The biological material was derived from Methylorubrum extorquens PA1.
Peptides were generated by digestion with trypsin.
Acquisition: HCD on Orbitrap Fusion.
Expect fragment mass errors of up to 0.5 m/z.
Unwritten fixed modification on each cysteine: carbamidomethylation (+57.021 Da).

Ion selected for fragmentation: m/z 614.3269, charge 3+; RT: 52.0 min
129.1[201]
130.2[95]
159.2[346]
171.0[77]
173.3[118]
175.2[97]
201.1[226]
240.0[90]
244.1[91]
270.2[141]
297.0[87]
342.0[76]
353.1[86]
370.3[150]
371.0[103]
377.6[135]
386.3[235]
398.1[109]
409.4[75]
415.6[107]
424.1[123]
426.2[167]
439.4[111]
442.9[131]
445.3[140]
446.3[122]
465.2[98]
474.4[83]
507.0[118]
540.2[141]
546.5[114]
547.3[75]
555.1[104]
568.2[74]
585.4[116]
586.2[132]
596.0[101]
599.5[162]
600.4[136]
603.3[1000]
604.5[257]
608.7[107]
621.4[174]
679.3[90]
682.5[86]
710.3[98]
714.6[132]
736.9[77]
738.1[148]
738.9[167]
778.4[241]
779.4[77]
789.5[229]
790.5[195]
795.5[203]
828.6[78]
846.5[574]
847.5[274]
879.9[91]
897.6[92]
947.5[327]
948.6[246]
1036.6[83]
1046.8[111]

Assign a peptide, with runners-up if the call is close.
QKIPGDGVVTGWGTVNGR
Reliability: almost certain
Not ruled out: n/a

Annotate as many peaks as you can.
129.1 (b2++); 159.2 (Imm-W); 175.2 (y1); 370.3 (b3); 445.3 (y4); 474.4 (y9++); 546.5 (y5); 603.3 (y6); 604.5 (y6 isotope); 608.7 (precursor-H2O+++); 621.4 (b6-H2O); 778.4 (b8-NH3); 779.4 (b8-NH3 isotope); 789.5 (y7); 795.5 (b8); 846.5 (y8); 847.5 (y8 isotope); 947.5 (y9); 948.6 (y9 isotope)

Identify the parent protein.
Propionyl-CoA carboxylase beta chain (pccB, A0A2N9AH25), residues 67 to 84; the same sequence is also encoded elsewhere (other genes: 1).

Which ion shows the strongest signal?
The ion at m/z 603.3 is y6, corresponding to the last 6 residues (GTVNGR), charge 1+.

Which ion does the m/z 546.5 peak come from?
m/z 546.5 is y5: the last 5 residues (TVNGR), charge 1+.